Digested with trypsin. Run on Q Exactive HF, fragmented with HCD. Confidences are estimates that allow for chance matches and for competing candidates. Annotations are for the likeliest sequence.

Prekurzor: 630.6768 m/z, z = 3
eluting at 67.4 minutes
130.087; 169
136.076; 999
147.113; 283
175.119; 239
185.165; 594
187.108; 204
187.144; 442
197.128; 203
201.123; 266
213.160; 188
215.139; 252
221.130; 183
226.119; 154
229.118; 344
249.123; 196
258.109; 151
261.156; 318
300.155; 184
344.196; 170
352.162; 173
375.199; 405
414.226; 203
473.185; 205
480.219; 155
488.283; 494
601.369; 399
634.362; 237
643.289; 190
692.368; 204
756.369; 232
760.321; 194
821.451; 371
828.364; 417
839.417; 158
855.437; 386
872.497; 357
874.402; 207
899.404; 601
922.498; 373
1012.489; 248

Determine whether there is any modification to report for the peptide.
None to report.

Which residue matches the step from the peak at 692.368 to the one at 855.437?
The separation is 163.069, consistent with tyrosine (Y) at residue mass 163.063.

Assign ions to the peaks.
* 130.09 = y1-NH3
* 136.08 = imm Y
* 147.11 = y1
* 185.17 = a2
* 187.14 = internal LT-CO
* 197.13 = internal LT-H2O
* 201.12 = internal LD-CO
* 213.16 = b2
* 215.14 = internal LT
* 229.12 = internal LD
* 261.16 = y2
* 352.16 = internal DVH
* 375.20 = y3
* 480.22 = internal DVHQ
* 488.28 = y4
* 601.37 = y5
* 692.37 = b6
* 821.45 = y7
* 855.44 = b7
* 922.50 = y8

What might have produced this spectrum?
VLDVHQYLTGYLLNNK 0.99

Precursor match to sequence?
The deviation from the calculated m/z of 630.6755 is +2.0 ppm.

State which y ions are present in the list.
y1, y2, y3, y4, y5, y7 and y8.